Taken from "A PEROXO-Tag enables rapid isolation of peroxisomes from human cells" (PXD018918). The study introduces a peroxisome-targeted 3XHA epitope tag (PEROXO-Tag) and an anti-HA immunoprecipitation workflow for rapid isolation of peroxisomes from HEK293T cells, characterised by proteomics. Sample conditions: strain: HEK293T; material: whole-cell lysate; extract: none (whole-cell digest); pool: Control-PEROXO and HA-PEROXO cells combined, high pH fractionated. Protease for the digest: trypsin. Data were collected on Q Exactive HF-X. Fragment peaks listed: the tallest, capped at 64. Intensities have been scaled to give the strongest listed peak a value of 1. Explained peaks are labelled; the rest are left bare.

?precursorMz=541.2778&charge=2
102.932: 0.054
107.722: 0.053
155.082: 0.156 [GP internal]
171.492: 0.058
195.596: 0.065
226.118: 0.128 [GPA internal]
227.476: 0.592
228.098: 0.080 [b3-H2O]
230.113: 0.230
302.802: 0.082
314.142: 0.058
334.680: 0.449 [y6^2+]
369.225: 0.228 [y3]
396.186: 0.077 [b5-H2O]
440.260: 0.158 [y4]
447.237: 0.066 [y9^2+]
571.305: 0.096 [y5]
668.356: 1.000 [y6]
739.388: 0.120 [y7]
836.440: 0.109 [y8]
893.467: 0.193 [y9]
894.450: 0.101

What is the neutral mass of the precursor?
1080.541 Da, calculated as (m/z − 1.00728) × 2.

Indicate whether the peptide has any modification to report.
No, none to report.

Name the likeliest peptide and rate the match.
1. STGPAPMAPPR	firm

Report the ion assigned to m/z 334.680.
The peak at m/z 334.680 is assigned to y6^2+, which represents the last 6 residues (PMAPPR), charge 2+.

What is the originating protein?
Transcription intermediary factor 1-beta (TRIM28, Q13263), residues 417 to 427.